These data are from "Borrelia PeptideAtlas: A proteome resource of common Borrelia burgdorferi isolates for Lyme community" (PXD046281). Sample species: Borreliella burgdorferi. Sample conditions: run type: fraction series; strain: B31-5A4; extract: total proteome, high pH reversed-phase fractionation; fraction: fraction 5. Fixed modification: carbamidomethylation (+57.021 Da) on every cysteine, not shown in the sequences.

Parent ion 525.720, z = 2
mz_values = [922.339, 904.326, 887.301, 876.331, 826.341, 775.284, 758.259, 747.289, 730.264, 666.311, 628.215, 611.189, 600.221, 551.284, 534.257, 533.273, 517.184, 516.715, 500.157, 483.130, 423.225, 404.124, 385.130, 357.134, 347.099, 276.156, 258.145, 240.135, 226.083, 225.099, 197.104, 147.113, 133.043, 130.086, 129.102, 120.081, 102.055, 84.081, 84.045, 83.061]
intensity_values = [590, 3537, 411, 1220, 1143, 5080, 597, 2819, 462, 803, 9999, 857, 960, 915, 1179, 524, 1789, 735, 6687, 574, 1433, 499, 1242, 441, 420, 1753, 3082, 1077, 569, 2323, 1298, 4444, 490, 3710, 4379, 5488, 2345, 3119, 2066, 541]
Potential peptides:
  (ac)-S(ph)RFDFEK: near certain
Mods: acetylation on the N-terminus and phosphorylation on S1 | Intensity explained: 71% | Cleavages seen: 3 of 6 | Precursor neutral mass: 1049.425 Da | Residues whose order the peaks leave open: S1-D4
Fragment ions: 147.113 [y1] | 276.156 [y2] | 423.225 [y3] | 628.215 [b4] | 775.284 [b5] | 904.326 [b6] | 129.102 [y1-H2O] | 130.086 [y1-NH3] | 258.145 [y2-H2O] | 611.189 [b4-NH3] | 758.259 [b5-NH3] | 887.301 [b6-NH3] | 600.221 [a4] | 747.289 [a5] | 876.331 [a6] | 516.715 [p-H2O++] | 84.045 [imm. E-H2O] | 84.081 [imm. K-NH3] | 102.055 [imm. E] | 120.081 [imm. F]